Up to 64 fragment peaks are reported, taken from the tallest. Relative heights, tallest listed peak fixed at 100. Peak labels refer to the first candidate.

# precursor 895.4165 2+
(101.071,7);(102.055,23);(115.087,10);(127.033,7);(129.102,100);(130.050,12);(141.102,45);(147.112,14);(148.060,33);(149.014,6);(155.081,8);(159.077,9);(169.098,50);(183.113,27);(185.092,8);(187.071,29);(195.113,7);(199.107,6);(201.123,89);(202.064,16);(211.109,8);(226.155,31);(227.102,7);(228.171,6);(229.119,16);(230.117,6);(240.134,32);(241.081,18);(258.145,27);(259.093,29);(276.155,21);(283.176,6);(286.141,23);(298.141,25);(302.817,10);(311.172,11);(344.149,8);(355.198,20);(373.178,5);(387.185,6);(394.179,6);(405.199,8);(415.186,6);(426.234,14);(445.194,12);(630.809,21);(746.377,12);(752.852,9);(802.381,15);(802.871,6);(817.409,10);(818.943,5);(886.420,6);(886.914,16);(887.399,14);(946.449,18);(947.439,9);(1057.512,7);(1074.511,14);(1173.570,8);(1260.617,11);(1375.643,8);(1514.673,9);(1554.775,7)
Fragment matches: 147.112 = y1+ +K, 276.155 = y2+ +E, 405.199 = y3+ +E, 746.377 = y6+ +RNA, 817.409 = y7+ +A, 946.449 = y8+ +E, 1074.511 = y9+ +Q, 1173.570 = y10+ +V, 1260.617 = y11+ +S, 630.809 = y11++, 1375.643 = y12+ +D, 752.852 = y13++ +E, 802.381 = y14++ +V, 187.071 = b2+ +GE, 286.141 = b3+ +V, 415.186 = b4+ +E, 1514.673 = b14+, 129.102 = y1-H2O+, 387.185 = y3-H2O+, 1057.512 = y9-NH3+, 159.077 = a2+, 258.145 = a3+, 886.420 = precursor-H2O++, 886.914 = precursor-NH3++, 101.071 = imm Q, 102.055 = imm E
Top hit: GEVEDSVQEARNAEEK, 99%
Modifications: none; Backbone bonds with an ion: 12 of 15; Measured neutral mass: 1788.818 Da; Residues the ladder does not order: G1-E2, R11-A13

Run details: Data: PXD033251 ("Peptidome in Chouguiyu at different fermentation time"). Sample: Siniperca chuatsi. The study profiles the peptidome of Chouguiyu, a traditional fermented mandarin fish, after 0, 4 and 8 days of fermentation, with three samples per time point. It aims to identify ACE inhibitory peptides, their precursor proteins, and the microbes whose proteases may form them. Digestion protocol: none (no protease). MS/MS on Q Exactive HF, fragmentation by HCD.